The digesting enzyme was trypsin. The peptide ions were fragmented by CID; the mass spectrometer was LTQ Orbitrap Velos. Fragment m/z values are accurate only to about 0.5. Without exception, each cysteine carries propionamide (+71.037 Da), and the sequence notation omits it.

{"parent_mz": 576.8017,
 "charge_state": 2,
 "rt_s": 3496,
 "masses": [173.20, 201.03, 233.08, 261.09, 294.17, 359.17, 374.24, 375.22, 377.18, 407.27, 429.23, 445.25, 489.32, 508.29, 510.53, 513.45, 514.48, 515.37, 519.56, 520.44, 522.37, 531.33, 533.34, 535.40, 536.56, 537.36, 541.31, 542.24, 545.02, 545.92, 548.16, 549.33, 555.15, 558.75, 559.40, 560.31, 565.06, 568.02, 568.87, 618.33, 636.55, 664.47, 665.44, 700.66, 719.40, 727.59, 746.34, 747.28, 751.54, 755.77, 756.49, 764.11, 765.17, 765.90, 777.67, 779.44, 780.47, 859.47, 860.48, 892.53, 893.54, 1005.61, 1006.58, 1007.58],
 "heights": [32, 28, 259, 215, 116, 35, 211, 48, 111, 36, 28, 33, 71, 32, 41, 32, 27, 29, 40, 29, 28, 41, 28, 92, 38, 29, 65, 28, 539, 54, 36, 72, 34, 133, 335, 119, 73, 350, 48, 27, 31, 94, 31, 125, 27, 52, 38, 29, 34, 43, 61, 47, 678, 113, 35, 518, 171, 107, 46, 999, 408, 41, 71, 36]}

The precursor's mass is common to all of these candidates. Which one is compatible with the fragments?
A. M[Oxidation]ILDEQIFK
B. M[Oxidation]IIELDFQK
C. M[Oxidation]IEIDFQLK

A, i.e. M[Oxidation]ILDEQIFK.

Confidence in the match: 99%
Annotated peaks:
233.08 → a2
261.09 → b2
294.17 → y2
374.24 → b3
375.22 → b3 iso1
407.27 → y3
489.32 → b4
535.40 → y4
536.56 → y4 iso1
568.02 → parent-H2O 2+
618.33 → b5
664.47 → y5
665.44 → y5 iso1
746.34 → b6
779.44 → y6
780.47 → y6 iso1
859.47 → b7
860.48 → b7 iso1
892.53 → y7
893.54 → y7 iso1
1005.61 → y8
1006.58 → b8
1007.58 → b8 iso1